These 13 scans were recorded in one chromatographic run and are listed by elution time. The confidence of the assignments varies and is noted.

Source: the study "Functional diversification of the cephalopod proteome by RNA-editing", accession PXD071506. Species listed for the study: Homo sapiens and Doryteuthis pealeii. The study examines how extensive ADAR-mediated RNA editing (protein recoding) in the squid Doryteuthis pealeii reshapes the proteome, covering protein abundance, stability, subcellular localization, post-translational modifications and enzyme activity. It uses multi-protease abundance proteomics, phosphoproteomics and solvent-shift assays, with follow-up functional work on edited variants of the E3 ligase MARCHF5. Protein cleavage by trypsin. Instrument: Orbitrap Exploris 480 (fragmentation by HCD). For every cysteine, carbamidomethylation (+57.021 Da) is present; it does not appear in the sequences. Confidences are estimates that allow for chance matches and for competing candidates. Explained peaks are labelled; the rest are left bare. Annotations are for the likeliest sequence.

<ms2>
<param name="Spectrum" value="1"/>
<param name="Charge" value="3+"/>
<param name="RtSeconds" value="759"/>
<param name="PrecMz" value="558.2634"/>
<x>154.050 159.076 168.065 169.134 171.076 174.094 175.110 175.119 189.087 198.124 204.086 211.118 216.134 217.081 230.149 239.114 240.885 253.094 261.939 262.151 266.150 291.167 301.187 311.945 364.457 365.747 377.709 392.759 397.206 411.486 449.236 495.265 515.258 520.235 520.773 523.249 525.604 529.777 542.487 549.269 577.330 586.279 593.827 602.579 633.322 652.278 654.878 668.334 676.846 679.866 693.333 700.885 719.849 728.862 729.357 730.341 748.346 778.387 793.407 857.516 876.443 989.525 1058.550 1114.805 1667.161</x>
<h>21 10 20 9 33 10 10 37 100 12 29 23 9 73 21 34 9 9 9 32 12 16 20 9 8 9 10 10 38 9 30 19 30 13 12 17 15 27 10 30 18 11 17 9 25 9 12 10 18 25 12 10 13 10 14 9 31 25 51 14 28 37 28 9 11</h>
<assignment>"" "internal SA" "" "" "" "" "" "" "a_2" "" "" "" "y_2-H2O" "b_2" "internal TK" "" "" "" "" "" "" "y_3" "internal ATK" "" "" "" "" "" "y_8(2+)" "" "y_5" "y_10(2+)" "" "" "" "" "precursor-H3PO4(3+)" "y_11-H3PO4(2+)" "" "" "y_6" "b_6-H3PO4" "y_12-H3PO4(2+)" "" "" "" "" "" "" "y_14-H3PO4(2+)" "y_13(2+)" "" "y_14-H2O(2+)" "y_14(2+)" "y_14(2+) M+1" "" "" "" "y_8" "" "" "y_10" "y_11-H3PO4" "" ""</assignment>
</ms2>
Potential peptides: {"SEATKS[Phospho]PVSEKSAGSK": 0.99}
Mods: phosphorylation on S6; Precursor mass error: -2.0 ppm; Explained intensity: 47%

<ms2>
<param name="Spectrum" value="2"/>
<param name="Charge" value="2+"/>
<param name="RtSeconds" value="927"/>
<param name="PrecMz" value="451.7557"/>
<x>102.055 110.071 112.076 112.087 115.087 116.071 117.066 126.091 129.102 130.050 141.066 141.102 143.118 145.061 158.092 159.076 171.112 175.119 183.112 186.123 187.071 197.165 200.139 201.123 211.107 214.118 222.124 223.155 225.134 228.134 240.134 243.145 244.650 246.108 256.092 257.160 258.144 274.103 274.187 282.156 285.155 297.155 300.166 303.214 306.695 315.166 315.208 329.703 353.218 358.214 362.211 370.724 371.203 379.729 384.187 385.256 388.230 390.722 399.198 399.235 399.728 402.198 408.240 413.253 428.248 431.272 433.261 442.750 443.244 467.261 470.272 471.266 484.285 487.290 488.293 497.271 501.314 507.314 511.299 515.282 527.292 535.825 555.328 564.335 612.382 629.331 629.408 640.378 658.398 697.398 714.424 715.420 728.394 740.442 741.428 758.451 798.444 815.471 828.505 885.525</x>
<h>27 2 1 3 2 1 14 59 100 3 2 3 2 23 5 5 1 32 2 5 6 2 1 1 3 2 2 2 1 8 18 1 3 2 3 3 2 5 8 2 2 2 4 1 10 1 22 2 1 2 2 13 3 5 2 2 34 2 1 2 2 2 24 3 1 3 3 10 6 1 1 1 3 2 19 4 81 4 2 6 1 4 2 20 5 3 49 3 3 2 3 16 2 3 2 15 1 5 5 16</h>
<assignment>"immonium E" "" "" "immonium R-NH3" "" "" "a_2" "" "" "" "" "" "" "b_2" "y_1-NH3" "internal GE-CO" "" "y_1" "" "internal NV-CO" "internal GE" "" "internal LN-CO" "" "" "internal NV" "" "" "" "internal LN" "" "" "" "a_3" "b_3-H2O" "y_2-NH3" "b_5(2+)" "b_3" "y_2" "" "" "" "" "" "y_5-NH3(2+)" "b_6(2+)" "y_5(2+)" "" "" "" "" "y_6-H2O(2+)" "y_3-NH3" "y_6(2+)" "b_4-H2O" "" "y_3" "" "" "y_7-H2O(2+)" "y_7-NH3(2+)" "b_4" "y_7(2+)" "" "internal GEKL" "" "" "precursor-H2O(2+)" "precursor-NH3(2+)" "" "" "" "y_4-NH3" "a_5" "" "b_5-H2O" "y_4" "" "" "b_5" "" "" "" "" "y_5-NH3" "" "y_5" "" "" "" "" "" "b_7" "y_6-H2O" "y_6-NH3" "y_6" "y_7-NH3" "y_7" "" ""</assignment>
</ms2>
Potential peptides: {"SGEKLNVR": 0.99}
Mods: none; Precursor mass error: -1.4 ppm; Explained intensity: 57%

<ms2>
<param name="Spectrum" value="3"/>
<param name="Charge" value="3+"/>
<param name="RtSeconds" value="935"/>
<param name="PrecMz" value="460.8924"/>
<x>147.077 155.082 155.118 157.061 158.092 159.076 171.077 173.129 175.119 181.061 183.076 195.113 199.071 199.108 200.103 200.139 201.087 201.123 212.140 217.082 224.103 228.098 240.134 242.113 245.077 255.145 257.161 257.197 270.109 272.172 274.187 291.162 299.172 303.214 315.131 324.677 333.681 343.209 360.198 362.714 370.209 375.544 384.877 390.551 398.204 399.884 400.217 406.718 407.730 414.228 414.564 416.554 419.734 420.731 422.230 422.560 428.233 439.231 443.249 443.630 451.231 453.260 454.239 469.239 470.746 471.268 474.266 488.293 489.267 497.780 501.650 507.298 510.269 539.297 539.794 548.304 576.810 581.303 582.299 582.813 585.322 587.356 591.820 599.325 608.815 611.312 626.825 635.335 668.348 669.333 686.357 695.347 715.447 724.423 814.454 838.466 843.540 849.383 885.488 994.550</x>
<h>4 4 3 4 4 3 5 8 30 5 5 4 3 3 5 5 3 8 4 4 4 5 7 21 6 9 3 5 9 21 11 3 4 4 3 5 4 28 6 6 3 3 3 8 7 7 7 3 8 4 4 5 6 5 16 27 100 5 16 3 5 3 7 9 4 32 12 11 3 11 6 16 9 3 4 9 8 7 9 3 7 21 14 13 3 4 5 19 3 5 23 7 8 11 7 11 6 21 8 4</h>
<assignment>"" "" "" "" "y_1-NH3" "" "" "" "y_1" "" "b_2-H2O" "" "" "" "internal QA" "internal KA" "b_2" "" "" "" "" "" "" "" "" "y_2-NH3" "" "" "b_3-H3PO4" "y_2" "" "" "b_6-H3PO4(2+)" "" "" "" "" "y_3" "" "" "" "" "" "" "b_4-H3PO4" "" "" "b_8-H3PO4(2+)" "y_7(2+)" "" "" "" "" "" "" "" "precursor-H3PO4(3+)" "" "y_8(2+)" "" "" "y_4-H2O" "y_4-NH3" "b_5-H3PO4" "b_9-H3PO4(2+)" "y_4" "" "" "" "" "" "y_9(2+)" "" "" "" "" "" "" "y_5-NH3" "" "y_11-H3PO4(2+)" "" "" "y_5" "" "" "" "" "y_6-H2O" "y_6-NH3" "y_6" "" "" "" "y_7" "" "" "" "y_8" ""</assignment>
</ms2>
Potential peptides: {"[Acetyl]-ASS[Phospho]KAKSQQAPR": 0.60, "[Acetyl]-AS[Phospho]SKAKSQQAPR": 0.40}
The fragments leave the site open.

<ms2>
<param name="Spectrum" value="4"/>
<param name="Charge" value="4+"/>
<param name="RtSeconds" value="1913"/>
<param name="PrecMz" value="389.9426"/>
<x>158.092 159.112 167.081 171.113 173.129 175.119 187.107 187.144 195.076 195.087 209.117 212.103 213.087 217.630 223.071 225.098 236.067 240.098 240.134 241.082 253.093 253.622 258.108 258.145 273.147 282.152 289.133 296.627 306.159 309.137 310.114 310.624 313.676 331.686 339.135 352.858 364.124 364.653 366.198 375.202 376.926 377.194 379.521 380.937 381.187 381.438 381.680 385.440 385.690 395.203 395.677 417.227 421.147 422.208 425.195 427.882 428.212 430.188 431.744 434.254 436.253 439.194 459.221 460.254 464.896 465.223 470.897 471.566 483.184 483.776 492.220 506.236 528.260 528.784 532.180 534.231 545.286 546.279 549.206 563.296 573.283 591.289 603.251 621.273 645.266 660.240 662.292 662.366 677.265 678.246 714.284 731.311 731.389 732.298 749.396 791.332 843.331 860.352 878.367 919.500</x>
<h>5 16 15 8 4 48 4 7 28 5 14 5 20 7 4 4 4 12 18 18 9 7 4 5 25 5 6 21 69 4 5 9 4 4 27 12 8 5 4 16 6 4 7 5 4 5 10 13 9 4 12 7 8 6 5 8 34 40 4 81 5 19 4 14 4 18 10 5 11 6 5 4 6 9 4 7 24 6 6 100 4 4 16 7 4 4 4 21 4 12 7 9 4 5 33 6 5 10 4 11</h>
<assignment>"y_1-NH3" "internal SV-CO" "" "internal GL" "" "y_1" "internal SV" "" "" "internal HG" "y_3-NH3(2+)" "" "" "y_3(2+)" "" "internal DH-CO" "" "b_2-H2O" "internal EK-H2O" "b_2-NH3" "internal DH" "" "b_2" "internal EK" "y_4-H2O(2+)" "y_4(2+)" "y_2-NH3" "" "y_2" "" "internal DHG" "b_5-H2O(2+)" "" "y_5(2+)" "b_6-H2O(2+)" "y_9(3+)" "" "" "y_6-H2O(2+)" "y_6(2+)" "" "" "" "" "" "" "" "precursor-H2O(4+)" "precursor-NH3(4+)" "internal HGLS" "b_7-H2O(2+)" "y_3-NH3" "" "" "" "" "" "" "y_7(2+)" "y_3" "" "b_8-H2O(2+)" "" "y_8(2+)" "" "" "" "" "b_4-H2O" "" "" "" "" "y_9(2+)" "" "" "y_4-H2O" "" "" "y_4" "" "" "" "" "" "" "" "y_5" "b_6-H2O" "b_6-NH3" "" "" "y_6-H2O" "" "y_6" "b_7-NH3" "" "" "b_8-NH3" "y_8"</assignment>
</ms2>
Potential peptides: {"QEQDHGLSVEKMR": 0.99}
Mods: none; Precursor mass error: +0.0 ppm; Explained intensity: 63%

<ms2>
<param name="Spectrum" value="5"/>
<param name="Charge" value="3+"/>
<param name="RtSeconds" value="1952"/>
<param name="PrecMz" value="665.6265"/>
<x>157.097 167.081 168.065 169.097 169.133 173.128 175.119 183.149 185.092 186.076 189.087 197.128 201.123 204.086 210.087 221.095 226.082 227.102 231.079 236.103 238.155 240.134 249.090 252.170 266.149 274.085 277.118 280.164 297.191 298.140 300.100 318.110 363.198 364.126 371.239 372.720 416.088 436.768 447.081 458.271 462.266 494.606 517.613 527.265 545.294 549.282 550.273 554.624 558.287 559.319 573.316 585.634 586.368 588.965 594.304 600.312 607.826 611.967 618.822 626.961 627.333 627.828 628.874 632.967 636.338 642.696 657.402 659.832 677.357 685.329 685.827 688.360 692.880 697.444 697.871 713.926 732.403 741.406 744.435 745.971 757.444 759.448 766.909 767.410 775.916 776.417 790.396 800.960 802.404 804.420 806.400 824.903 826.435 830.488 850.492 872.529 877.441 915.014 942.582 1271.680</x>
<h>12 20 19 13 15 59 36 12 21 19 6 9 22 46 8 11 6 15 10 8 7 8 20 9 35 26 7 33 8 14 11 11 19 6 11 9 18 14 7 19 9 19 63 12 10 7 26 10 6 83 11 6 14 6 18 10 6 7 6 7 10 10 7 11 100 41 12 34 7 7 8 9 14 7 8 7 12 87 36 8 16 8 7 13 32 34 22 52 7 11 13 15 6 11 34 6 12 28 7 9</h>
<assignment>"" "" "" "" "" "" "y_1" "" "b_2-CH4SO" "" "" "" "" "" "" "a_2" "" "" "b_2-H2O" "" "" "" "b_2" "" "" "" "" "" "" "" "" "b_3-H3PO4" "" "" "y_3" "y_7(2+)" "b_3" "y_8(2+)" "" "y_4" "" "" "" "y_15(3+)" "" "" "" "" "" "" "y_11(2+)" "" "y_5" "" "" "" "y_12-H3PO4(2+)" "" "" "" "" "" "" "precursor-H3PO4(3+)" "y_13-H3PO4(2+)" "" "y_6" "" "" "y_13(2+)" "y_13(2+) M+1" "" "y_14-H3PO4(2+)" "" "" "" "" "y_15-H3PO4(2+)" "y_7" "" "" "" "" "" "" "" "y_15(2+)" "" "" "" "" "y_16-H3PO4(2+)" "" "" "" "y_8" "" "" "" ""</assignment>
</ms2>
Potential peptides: {"M[Oxidation]TS[Phospho]PIGS[Phospho]GSEKSAKSPVR": 0.95}
Mods: oxidation on M1, phosphorylation on S3 and phosphorylation on S7; Precursor mass error: -0.2 ppm; Explained intensity: 30%

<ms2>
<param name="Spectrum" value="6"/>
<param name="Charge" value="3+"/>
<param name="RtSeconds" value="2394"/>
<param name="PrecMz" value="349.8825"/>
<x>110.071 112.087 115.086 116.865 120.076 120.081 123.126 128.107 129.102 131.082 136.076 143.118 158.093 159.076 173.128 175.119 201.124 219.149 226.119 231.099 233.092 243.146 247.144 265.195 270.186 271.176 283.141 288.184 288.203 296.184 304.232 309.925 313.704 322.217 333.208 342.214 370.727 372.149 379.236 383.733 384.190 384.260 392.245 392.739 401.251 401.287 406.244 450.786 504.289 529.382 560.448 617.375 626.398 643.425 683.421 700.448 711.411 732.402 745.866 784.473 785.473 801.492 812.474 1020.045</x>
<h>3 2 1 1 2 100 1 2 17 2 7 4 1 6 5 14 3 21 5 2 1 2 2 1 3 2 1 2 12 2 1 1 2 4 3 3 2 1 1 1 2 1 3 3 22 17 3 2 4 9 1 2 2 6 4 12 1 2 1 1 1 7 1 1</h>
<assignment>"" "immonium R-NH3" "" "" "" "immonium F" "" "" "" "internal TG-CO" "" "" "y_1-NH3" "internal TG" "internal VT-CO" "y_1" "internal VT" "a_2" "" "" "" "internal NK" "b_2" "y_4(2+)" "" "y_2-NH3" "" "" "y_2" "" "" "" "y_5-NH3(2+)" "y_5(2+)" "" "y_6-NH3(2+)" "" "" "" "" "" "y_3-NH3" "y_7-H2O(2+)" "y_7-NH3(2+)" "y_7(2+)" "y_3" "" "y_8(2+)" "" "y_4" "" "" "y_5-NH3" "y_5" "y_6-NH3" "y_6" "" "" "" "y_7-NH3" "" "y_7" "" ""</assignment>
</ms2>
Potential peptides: {"FVTGNKILR": 0.99}
Mods: none; Precursor mass error: +1.9 ppm; Explained intensity: 77%

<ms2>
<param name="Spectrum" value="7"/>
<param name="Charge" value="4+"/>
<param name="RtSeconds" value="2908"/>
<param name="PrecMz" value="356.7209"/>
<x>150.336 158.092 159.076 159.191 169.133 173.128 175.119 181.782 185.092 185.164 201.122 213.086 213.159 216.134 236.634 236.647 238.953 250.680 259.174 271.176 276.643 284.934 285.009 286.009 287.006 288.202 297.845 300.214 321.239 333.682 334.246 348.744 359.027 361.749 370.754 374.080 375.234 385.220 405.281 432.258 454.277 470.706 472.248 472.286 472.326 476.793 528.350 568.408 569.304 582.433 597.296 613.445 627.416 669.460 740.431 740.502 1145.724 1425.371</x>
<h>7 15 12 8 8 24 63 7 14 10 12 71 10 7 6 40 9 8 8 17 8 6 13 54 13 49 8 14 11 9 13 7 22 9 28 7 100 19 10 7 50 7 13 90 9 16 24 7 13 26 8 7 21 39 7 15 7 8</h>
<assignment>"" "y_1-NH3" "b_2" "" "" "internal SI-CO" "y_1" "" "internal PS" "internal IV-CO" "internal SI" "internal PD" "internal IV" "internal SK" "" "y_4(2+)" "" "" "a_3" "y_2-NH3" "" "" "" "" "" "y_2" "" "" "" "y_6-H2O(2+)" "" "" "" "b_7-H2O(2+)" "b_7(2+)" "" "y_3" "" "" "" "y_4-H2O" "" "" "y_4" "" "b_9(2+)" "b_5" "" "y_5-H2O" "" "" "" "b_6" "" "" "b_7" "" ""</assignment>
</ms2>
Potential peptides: {"ASKKIVLPDPSIR": 0.99}
Mods: none; Precursor mass error: -0.9 ppm; Explained intensity: 64%

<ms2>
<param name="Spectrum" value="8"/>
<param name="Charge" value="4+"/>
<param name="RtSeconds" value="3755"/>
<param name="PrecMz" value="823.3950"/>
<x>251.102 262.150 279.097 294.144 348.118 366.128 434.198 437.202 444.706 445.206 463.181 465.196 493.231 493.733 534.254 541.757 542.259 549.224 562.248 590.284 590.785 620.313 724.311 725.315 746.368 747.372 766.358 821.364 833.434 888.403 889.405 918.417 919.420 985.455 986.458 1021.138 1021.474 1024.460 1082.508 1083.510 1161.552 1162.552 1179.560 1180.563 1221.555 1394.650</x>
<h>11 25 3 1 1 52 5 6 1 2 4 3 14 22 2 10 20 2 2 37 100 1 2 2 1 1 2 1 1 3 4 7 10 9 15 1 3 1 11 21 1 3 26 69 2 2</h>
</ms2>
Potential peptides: no peptide assigned

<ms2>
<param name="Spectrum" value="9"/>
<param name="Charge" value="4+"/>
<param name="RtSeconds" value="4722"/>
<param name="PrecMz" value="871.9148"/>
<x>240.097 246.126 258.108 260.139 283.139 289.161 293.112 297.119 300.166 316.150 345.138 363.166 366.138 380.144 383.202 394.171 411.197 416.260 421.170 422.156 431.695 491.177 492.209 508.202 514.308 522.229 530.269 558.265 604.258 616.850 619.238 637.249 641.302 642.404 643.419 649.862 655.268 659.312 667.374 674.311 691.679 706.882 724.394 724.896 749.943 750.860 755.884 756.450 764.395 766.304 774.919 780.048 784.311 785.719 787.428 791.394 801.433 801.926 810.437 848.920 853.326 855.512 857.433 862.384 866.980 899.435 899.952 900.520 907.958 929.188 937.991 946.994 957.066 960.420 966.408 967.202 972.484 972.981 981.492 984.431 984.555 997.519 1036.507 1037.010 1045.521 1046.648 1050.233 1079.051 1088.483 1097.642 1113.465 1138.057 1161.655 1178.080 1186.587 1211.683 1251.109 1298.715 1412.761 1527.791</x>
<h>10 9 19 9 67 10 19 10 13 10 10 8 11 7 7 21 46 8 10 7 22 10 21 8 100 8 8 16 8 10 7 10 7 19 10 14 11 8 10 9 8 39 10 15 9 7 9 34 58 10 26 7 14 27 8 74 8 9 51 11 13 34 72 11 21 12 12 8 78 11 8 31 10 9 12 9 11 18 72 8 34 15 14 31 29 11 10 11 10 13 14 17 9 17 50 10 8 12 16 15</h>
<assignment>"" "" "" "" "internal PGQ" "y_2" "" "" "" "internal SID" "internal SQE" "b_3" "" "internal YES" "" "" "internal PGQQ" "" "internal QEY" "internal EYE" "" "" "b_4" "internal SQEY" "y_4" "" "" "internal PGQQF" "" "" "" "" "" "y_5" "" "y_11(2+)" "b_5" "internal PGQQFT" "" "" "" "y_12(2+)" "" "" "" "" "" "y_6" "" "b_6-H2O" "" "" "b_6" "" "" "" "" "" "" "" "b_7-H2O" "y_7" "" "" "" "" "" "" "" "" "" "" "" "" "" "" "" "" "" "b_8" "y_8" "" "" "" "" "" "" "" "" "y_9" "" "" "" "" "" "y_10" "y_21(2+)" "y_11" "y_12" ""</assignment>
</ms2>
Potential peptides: {"FSQEYESIDPGQQFTWENSNLEVNKPKNR": 0.99}
Mods: none; Precursor mass error: -0.9 ppm; Explained intensity: 33%

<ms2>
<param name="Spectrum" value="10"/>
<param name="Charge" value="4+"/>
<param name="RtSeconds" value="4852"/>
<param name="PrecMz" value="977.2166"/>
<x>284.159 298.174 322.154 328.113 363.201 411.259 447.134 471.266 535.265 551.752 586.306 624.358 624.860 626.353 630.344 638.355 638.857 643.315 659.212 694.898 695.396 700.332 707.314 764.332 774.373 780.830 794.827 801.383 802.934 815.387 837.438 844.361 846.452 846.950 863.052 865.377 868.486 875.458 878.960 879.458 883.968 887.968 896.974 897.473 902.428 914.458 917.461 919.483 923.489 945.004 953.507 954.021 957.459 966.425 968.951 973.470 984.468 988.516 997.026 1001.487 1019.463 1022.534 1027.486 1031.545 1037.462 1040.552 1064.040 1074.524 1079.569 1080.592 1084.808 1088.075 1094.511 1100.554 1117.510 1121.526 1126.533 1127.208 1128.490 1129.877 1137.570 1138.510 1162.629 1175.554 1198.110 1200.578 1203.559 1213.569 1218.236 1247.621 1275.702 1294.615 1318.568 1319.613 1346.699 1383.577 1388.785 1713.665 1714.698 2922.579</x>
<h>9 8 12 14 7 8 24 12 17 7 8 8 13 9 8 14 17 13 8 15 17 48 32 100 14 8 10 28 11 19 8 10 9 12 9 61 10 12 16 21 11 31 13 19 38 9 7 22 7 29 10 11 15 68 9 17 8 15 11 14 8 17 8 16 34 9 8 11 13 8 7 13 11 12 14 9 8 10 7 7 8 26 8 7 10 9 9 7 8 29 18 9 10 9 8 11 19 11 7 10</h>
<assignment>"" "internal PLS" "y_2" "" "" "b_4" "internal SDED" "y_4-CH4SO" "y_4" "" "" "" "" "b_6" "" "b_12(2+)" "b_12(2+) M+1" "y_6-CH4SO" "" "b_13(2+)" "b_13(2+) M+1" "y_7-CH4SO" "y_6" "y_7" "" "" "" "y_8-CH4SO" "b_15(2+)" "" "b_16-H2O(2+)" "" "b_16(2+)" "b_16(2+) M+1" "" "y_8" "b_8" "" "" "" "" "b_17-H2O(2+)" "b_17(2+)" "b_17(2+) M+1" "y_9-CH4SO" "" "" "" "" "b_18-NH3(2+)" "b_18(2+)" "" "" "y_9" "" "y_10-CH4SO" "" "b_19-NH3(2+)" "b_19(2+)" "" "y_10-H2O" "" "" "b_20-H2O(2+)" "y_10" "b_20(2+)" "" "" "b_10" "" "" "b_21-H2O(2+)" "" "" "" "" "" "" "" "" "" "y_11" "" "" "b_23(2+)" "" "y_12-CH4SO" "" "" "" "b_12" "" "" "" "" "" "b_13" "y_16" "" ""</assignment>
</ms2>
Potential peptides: {"LPLSSQNKPNPVLSESTLSSISDEDETATTGGDNVM[Oxidation]R": 0.99}
Mods: oxidation on M36; Precursor mass error: -2.8 ppm; Explained intensity: 61%

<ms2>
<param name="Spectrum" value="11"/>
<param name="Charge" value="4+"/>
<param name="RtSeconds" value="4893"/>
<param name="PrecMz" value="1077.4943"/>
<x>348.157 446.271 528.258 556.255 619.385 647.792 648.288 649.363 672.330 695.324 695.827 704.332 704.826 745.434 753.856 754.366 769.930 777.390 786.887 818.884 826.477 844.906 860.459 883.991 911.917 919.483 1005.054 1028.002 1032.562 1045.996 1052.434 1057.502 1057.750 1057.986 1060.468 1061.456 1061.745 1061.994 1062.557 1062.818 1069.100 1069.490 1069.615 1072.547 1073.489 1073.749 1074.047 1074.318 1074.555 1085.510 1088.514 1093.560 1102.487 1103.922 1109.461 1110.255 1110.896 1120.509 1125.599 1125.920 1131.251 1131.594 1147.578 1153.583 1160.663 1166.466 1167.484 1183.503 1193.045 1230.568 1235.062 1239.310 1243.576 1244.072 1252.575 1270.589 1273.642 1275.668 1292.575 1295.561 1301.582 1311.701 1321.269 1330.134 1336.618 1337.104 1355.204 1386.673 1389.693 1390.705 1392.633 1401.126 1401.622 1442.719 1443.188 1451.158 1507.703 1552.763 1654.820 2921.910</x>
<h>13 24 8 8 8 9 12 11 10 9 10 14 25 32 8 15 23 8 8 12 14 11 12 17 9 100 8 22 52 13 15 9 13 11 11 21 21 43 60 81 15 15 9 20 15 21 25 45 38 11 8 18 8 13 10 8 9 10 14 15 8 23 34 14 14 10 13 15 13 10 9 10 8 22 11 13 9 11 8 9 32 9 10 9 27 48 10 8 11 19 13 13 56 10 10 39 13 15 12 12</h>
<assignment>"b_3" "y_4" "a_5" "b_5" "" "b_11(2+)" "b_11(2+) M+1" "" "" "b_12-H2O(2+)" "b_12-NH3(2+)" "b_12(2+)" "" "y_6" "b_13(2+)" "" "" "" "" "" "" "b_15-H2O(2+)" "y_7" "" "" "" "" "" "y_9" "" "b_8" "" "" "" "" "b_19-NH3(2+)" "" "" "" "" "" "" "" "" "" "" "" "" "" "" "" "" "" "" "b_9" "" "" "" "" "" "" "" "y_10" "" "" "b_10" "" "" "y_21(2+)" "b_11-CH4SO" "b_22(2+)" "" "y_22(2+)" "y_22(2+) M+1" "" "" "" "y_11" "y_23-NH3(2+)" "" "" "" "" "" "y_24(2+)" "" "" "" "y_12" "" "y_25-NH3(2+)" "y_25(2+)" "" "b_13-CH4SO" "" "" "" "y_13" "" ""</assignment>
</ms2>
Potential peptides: {"M[Oxidation]TVAHM[Oxidation]WYGGKIVEADTSEDQSNATYNKDTADWIALSR": 0.98}
Mods: oxidation on M1 and oxidation on M6; Precursor mass error: -2.4 ppm; Explained intensity: 27%

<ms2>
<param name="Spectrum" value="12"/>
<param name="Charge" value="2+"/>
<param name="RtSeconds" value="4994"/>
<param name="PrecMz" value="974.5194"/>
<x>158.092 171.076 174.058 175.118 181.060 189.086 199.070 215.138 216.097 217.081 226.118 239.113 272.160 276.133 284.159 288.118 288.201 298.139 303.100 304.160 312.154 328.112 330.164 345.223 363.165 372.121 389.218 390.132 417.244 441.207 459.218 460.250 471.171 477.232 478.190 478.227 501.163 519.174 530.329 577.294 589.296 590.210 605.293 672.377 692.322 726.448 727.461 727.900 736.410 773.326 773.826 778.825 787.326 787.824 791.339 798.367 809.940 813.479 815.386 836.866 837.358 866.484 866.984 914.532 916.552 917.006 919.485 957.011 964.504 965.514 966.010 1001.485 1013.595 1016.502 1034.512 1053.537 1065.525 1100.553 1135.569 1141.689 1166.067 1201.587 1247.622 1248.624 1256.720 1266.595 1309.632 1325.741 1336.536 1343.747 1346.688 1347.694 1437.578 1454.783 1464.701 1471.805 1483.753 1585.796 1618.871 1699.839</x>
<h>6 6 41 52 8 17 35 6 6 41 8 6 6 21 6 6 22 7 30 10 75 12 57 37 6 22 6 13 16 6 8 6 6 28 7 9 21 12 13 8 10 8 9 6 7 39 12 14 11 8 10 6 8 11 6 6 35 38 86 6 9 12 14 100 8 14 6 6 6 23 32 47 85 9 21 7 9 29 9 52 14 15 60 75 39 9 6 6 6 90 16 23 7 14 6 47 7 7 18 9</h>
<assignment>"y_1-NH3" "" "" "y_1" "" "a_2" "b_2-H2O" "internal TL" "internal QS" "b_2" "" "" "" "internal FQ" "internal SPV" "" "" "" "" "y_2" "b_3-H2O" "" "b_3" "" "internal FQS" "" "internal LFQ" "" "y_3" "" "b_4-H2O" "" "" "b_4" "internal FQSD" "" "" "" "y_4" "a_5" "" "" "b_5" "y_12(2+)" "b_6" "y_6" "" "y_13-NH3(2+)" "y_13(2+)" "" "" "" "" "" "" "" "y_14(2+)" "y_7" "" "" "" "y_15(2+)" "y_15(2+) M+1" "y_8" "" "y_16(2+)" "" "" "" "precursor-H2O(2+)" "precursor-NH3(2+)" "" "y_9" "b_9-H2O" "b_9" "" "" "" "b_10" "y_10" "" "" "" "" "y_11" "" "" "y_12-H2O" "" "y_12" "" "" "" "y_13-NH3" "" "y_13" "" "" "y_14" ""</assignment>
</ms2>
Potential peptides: {"DTLFQSDKVTSPVLLER": 0.99}
Mods: none; Precursor mass error: -3.6 ppm; Explained intensity: 58%

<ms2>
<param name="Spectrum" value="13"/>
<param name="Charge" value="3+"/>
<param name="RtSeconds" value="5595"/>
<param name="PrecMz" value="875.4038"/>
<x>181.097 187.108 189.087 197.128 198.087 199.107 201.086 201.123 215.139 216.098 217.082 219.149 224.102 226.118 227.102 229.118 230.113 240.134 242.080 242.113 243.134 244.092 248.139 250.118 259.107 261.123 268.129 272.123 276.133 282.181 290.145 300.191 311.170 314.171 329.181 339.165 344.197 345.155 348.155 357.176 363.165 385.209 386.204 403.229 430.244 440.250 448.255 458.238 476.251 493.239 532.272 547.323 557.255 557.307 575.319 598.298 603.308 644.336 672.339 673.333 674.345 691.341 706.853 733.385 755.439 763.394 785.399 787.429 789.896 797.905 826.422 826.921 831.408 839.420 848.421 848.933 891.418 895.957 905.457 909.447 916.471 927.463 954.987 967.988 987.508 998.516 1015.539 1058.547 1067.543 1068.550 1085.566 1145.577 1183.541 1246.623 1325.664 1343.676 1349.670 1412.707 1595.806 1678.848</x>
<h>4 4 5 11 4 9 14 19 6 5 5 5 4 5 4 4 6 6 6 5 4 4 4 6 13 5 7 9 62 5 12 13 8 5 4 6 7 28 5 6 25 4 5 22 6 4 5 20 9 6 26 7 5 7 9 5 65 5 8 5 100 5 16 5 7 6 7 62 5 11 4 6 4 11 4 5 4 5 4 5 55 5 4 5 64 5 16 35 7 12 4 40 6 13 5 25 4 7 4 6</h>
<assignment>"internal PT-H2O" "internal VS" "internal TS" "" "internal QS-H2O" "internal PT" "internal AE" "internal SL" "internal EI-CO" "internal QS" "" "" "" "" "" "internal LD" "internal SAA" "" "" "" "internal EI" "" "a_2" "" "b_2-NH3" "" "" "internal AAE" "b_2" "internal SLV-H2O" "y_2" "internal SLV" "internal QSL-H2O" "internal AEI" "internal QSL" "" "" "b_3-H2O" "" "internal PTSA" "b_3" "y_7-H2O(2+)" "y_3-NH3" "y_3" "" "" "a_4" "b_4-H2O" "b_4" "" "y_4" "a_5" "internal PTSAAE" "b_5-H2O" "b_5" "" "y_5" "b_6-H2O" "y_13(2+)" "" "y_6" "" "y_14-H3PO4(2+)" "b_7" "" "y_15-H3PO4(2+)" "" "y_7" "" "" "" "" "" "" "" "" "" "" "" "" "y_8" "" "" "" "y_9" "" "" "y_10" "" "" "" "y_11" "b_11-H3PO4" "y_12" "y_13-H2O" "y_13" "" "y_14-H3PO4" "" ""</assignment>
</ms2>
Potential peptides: {"FQSLVSATS[Phospho]LS[Phospho]PTSAAEIAAELDR": 0.50, "FQSLVSAT[Phospho]SLS[Phospho]PTSAAEIAAELDR": 0.40, "FQSLVS[Phospho]ATSLS[Phospho]PTSAAEIAAELDR": 0.05}
The fragments leave the site open.